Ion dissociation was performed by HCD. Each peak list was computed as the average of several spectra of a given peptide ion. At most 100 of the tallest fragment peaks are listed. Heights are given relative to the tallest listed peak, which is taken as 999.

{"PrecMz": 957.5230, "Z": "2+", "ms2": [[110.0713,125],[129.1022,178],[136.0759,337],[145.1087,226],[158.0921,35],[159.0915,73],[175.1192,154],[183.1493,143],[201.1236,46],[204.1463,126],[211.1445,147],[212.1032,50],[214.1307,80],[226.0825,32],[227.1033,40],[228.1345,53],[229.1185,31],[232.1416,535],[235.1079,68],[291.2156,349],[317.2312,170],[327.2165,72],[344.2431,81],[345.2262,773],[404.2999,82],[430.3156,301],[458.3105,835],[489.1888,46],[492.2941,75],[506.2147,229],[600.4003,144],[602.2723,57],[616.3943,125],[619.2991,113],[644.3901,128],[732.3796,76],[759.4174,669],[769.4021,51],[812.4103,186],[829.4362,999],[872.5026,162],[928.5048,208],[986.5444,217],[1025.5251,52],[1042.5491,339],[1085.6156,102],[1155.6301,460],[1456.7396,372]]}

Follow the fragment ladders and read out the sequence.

The precursor sits at m/z 957.5230 with charge 2+, so the neutral mass is 1913.031 Da.

The y ions, taken from the C-terminus, build up from water plus a proton (19.018):
y1 175.1192: +156.1014 = R
y? 506.2147: +331.0955 = a gap (residues unknown)
y? 619.2991: +113.0844 = L/I
y? 732.3796: +113.0805 = L/I
y? 829.4362: +97.0566 = P
y? 928.5048: +99.0686 = V
y? 1042.5491: +114.0443 = N
y? 1155.6301: +113.0810 = L/I
y? 1456.7396: +301.1095 = a gap, perhaps D + W
Beyond the last y ion, up to the whole peptide (MH+): 457.30 = a gap (residues unknown)

b series read N-terminus first; origin at a proton (1.007):
b1 232.1416: +231.1343 = S with the terminal +144.10
b2 345.2262: +113.0846 = L/I
b3 458.3105: +113.0843 = L/I
b4 644.3901: +186.0796 = W
b5 759.4174: +115.0273 = D
b6 872.5026: +113.0852 = L/I
b7 986.5444: +114.0418 = N
b8 1085.6156: +99.0712 = V

Sequence with mass gaps: [iTRAQ4plex]-SLLWDLNVPLL<331.0955>R. L is written for L/I.

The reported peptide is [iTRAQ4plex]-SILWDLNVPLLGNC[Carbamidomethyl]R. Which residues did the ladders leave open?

The gap of 331.0955 is GNC[Carbamidomethyl], calculated 331.095.
Peptide mass: 1913.031 Da (calculated).

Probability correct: 0.99
Peak assignments: 829.4362 is y7, 458.3105 is b3, 345.2262 is b2, 759.4174 is b5, 232.1416 is b1, 1155.6301 is y10, 1456.7396 is y12, 1042.5491 is y9, 430.3156 is a3, 506.2147 is y4, 145.1087 is tag ion, 986.5444 is b7, 928.5048 is y8, 812.4103 is y7-NH3, 317.2312 is a2, 872.5026 is b6, 175.1192 is y1, 211.1445 is internal PL, 183.1493 is internal PL-CO, 644.3901 is b4, 204.1463 is a1, 616.3943 is a4, 619.2991 is y5, 1085.6156 is b8, 732.3796 is y6, 159.0915 is imm(W), 327.2165 is b2-H2O, 602.2723 is y5-NH3, 228.1345 is internal LN, 1025.5251 is y9-NH3, 201.1236 is internal DL-CO, 489.1888 is y4-NH3, 158.0921 is y1-NH3, 229.1185 is internal DL